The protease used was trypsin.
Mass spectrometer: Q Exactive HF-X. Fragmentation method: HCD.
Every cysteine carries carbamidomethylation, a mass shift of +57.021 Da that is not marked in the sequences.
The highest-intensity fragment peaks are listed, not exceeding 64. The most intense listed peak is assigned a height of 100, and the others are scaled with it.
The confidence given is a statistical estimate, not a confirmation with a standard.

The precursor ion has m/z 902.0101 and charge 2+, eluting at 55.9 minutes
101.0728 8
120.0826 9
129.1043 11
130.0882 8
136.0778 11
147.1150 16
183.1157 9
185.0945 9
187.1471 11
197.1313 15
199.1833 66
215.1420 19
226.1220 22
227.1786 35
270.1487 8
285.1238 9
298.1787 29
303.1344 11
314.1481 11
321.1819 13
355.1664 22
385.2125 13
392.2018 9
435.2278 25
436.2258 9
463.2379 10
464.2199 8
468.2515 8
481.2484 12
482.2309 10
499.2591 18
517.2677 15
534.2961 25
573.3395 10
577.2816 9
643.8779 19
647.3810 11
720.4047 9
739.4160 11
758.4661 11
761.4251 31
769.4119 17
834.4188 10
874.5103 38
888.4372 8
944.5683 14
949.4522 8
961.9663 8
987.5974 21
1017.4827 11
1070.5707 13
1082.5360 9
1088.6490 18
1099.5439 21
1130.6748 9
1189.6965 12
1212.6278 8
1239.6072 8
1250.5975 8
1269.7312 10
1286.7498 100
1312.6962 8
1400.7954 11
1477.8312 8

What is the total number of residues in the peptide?
Residue count: 17.

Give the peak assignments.
y1 +K at 147.1150 | y3 +SS at 321.1819 | y4 +N at 435.2278 | y5 +V at 534.2961 | y6 +I at 647.3810 | y7 +N at 761.4251 | y8 +L at 874.5103 | y9 +L at 987.5974 | y10 +T at 1088.6490 | y11 +T at 1189.6965 | y12 +P at 1286.7498 | y12²⁺ at 643.8779 | y13 +N at 1400.7954 | b2 +LT at 215.1420 | b5 +TSN at 517.2677 | b12 at 1269.7312 | y1-H2O at 129.1043 | y1-NH3 at 130.0882 | b2-H2O at 197.1313 | b3-H2O at 298.1787 | b4-H2O at 385.2125 | b5-H2O at 499.2591 | a2 at 187.1471 | TSN-H2O internal at 285.1238 | TSN internal at 303.1344

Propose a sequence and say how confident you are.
{"LTTSNPTTLLNIVNSSK": "very high"}
Likely co-fragmented peptide: LIANQLQFGVMHTGMIDSGINANMK (3+), giving b2 at 227.1786 | y3 at 392.2018 | y4 at 463.2379 | y5 at 577.2816 | y9 at 949.4522 | y12 at 1250.5975